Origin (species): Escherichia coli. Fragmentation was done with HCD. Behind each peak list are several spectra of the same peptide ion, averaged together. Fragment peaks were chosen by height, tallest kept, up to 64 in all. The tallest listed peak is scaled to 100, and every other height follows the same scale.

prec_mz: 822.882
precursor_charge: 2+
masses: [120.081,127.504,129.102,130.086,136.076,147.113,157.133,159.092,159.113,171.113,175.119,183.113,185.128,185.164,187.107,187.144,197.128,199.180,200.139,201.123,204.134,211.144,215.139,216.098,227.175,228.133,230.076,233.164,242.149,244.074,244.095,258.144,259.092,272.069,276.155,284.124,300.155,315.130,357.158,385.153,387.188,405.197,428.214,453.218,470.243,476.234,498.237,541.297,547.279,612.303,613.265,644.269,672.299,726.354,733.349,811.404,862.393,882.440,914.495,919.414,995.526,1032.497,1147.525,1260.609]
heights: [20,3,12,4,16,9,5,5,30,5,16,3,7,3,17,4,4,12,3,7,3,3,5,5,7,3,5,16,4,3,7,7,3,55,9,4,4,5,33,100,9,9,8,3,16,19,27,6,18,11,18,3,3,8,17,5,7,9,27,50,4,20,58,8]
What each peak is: 147.113 [y1] | 276.155 [y2] | 405.197 [y3] | 476.234 [y4] | 733.349 [y6] | 862.393 [y7] | 919.414 [y8] | 1032.497 [y9] | 1147.525 [y10] | 1260.609 [y11] | 272.069 [b2] | 385.153 [b3] | 498.237 [b4] | 613.265 [b5] | 726.354 [b6] | 129.102 [y1-H2O] | 130.086 [y1-NH3] | 258.144 [y2-H2O] | 387.188 [y3-H2O] | 244.074 [a2] | 357.158 [a3] | 470.243 [a4] | 171.113 [int LG] | 199.180 [int LI-CO] | 227.175 [int LI] | 242.149 [int QL] | 259.092 [int EE] | 300.155 [int LGE] | 159.092 [imm. W]
Proposed peptide: C[+39.9949]QLIDLGEWAAEEK
Match confidence: 0.99
Lower-ranked matches: n/a
Mods: cyclised carbamidomethylation on C1; Theoretical neutral mass: 1643.7501 Da; Explained intensity: 65%; Bonds covered: 11 of 13; Protein match: DNA gyrase inhibitor YacG (yacG, P0A8H8); Location: 32-45